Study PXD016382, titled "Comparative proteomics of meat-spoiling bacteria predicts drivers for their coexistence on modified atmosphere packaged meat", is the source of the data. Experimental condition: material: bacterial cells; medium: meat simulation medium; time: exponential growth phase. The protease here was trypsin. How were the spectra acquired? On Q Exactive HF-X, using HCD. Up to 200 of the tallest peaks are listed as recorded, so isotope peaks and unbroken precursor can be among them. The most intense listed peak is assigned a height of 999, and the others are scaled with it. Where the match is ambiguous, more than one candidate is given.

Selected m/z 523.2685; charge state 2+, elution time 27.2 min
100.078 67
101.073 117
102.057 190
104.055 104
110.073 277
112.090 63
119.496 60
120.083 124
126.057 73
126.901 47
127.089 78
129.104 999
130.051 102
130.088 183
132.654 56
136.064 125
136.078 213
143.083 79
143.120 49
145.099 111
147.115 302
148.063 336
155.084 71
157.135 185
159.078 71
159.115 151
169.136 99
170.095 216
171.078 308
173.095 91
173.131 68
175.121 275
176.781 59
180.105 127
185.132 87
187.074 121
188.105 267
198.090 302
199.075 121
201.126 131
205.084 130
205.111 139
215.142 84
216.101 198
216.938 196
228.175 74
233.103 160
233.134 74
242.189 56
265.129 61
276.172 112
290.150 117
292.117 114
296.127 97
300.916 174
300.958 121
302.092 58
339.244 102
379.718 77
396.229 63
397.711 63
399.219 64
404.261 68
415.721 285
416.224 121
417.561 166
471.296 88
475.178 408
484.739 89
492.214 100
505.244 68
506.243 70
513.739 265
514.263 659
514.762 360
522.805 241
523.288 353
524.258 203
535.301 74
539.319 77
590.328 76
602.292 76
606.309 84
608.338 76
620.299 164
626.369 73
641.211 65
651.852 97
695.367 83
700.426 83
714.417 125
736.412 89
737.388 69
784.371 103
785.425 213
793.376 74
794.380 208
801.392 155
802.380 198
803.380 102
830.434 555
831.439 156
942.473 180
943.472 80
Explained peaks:
148.063	y1
205.084	y2
292.117	y3
620.299	y6
830.434	y8
415.721	y8 2+
216.101	b2
130.051	y1-H2O
187.074	y2-H2O
198.090	b2-H2O
199.075	b2-NH3
296.127	b3-NH3
736.412	b7-H2O
737.388	b7-NH3
101.073	a1
188.105	a2
514.263	parent-H2O 2+
339.244	int PLK
102.057	immonium E
416.224	y8 2+ M+1
514.762	parent-H2O 2+ M+1
831.439	y8 M+1
Peptide: QSPLKAESGE [good]
Elemental formula: C43H72N12O18
Monoisotopic mass: 1044.5088 Da
Bond coverage: 5 of 9
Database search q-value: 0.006
Protein match: Transcription termination/antitermination protein NusA (nusA, A0A9Q3SXR6)
Protein positions: 354-363
Observed mass: 1044.522 Da
Order not fixed by the main ion series: Q1-S2, P3-L4, K5-E7